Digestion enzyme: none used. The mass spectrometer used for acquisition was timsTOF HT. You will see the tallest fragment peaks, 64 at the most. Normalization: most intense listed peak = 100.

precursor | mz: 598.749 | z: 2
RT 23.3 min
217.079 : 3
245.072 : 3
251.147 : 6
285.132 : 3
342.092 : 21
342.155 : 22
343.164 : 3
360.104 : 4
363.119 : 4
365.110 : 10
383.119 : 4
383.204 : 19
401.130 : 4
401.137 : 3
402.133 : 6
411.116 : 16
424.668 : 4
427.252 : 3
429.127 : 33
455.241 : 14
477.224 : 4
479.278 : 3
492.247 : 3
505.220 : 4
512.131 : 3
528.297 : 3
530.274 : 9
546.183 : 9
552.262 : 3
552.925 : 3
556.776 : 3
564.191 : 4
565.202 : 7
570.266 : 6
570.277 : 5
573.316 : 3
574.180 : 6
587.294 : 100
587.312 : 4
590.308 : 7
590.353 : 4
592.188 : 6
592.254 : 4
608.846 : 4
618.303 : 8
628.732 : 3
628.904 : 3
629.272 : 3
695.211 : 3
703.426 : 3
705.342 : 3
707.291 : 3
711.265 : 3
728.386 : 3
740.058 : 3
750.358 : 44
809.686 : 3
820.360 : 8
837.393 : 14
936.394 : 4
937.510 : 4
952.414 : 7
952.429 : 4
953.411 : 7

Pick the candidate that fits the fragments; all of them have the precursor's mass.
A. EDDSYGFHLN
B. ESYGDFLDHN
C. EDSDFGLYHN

Select A (EDDSYGFHLN). Matched ions (b and y): 7 for A, 1 for B and 3 for C.

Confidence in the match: near certain, 99%
Fragment annotation: y(3) 383.204; y(4) 530.274; y(5) 587.294; y(6) 750.358; y(7) 837.393; y(8) 952.414; b(3) 360.104; y(5)-NH3 570.266; y(7)-NH3 820.360; b(3)-H2O 342.092; b(4)-H2O 429.127; b(5)-H2O 592.188; a(2) 217.079; int(GFH) 342.155; int(GFHL) 455.241; int(YGFH) 505.220; y(8) iso1 953.411